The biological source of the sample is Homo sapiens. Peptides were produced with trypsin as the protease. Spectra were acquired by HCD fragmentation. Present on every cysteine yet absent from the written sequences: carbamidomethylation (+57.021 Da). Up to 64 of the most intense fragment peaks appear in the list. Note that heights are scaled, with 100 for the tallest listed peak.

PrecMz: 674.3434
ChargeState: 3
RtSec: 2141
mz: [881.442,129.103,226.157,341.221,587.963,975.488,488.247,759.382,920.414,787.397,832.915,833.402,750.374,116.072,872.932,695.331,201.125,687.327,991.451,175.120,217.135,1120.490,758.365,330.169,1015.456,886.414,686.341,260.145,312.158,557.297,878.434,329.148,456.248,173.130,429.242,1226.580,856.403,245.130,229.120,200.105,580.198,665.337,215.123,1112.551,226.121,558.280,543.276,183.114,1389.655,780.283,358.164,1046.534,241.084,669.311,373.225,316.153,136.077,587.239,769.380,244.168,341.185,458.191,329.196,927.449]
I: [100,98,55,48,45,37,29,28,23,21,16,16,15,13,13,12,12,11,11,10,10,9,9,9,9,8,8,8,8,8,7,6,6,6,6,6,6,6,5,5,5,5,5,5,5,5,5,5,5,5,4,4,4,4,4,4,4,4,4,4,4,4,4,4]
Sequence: MKPFKYNHPQGFFSHR
Chance of being right: 0.99
Modifications: none; Explained intensity: 43%; Cleavages seen: 9 of 15; Protein's organism: Homo sapiens
Explained peaks:
mz,ion
175.120,y1
750.374,y6
878.434,y7
975.488,y8
488.247,y8^2
1112.551,y9
1389.655,y11
695.331,y11^2
759.382,y12^2
832.915,y13^2
881.442,y14^2
587.963,y14^3
260.145,b2
1046.534,b8
872.932,y14-NH3^2
373.225,KPF internal
543.276,KYNH internal
787.397,PFKYNH internal
136.077,imm. Y